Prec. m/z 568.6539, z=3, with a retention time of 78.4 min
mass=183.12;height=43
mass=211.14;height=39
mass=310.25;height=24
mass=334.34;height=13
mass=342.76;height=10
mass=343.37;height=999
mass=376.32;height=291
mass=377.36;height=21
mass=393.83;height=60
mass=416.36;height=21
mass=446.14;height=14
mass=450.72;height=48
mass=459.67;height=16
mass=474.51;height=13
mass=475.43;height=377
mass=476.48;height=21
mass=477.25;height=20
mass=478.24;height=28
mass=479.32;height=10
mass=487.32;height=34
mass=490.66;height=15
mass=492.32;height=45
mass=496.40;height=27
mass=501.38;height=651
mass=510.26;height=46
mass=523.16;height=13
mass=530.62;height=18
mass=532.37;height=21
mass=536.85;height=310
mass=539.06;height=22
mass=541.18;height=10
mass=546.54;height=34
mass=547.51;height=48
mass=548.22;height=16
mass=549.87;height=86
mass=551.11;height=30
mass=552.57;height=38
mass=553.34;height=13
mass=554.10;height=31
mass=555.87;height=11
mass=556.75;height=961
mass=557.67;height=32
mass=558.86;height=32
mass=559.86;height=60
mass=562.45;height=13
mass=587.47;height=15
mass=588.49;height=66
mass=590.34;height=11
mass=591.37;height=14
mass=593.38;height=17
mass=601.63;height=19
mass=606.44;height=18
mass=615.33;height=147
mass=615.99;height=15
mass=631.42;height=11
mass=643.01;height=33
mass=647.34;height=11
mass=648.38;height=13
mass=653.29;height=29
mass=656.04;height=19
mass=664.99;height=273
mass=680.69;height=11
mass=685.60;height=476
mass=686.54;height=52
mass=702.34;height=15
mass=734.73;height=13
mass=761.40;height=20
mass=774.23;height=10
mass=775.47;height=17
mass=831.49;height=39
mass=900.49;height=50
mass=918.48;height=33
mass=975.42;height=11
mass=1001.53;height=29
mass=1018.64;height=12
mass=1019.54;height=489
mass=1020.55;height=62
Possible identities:
  [+229.1629]-DLEDESTPIVK[+229.1629] (secure, 99%)
Modified residues: a TMT 6/10/11-plex tag on the N-terminus and a TMT 6/10/11-plex tag on K11
Elemental formula: C69[13C]8H128N14[15N]2O26
Calculated monoisotopic mass: 1702.9395 Da
Protein match: Endoplasmic reticulum transmembrane helix translocase (ATP13A1, Q9HD20)
Residues: 940-950
Residues whose order the peaks leave open: D1-E5
Peak annotations:
376.32: y1
475.43: y2
588.49: y3
685.60: y4
343.37: y4 2+
393.83: y5 2+
831.49: b5
416.36: b5 2+
918.48: b6
1019.54: b7
510.26: b7 2+
664.99: b10 2+
900.49: b6-H2O
1001.53: b7-H2O
549.87: b8-H2O 2+
501.38: b7-H2O 2+ or y7 2+
377.36: y1 isotope
476.48: y2 isotope
686.54: y4 isotope
1020.55: b7 isotope

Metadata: The sample originates from Homo sapiens. The sample: run type: fraction series; strain: Jurkat; material: cells; health: T-cell acute lymphoblastic leukemia cell line; time: 4 hours; tmt channels: vehicle (DMSO) x3, ALV1 1 µM, ALV2 1 µM; fraction: 16. Cleavage enzyme: trypsin. These are CID spectra acquired on Orbitrap Fusion Lumos. Fragment masses are of low resolution, good to about 0.5 m/z.